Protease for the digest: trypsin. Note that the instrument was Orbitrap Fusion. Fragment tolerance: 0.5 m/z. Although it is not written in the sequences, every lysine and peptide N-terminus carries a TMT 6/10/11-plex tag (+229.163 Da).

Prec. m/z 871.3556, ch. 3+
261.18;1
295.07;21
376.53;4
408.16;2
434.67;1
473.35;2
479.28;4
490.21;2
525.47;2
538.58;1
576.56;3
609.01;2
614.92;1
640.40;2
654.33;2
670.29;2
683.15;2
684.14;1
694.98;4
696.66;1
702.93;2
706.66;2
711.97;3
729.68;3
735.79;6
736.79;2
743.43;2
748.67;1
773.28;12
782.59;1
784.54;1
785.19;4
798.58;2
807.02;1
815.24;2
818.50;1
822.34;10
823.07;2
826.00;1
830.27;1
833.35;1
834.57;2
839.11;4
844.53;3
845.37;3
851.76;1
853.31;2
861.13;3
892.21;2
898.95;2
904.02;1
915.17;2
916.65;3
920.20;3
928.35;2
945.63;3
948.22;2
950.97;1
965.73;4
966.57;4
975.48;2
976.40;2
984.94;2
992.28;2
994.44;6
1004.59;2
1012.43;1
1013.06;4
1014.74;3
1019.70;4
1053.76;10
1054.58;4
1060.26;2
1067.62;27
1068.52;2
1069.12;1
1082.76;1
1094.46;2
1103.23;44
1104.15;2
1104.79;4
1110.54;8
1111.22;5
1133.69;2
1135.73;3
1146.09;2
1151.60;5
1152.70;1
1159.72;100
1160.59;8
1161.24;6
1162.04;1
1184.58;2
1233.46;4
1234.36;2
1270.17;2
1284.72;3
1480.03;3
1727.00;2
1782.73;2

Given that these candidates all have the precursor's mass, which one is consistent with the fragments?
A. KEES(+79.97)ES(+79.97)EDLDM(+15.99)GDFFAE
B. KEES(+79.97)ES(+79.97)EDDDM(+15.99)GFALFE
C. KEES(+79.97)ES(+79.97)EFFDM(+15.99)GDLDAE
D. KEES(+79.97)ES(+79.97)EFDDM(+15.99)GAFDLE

B, sequence KEES(+79.97)ES(+79.97)EDDDM(+15.99)GFALFE. How many b and y ions does each candidate match? 6 for A, 18 for B, 4 for C and 7 for D.

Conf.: secure
Assignments: 1159.72 is b15 2+, 1103.23 is b14 2+, 1067.62 is b13 2+, 295.07 is y2, 1053.76 is b14-H3PO4 2+, 1110.54 is b15-H3PO4 2+, 479.28 is y4, 785.19 is b9-H3PO4 2+, 916.65 is b11-H3PO4 2+, 408.16 is y3, 834.57 is b9 2+, 984.94 is b12-H2O 2+, 683.15 is y6